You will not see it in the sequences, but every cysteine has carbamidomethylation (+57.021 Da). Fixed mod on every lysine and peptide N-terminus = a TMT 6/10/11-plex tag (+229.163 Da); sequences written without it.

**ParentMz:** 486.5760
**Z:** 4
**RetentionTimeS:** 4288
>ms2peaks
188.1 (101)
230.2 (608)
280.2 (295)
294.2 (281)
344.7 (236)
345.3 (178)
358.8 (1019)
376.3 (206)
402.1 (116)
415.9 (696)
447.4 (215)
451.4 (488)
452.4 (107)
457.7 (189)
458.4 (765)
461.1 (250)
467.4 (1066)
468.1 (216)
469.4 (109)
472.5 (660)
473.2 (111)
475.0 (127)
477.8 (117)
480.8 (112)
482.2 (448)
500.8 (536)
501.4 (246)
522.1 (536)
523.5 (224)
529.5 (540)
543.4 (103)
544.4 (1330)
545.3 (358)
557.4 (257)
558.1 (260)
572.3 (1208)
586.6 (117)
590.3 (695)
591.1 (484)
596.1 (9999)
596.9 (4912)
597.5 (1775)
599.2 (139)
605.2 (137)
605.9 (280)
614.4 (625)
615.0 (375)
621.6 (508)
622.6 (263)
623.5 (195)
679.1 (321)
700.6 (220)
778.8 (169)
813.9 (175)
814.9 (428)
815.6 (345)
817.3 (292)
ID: KENIVKPAK - very strong
Calculated mass: 1942.2751 Da; Precursor error: -0.1 ppm; Matched intensity: 20%; Backbone bonds with an ion: 8 of 8; From protein: E3 ubiquitin-protein ligase RBBP6 (RBBP6, Q7Z6E9); Residues: 1031-1039; Observed mass: 1942.275 Da; Order not shown by the fragments: none
Fragment ions:
b2++ 358.8
y1+ 376.3
y2+ 447.4
y4++ 451.4
b6+++ 467.4
b4++ 472.5
y5++ 500.8
b5++ 522.1
y3+ 544.4
y3+ isotope 545.3
y6++ 557.4
y8++ 679.1
b6++ 700.6

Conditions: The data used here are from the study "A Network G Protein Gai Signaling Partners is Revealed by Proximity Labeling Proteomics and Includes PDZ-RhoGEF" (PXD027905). The sample was prepared from Homo sapiens. Reduction with DTT, chloroacetamide alkylation, trypsin digestion, C18 desalting, TMT10plex labeling, pooled, high-pH reversed-phase fractionation into 8 fractions; nano-LC C18 50 cm, Orbitrap Fusion, multinotch SPS-MS3 quantitation. The digesting enzyme was trypsin. Acquired on Orbitrap Fusion with CID. The fragment scans are low resolution (about ±0.5 m/z).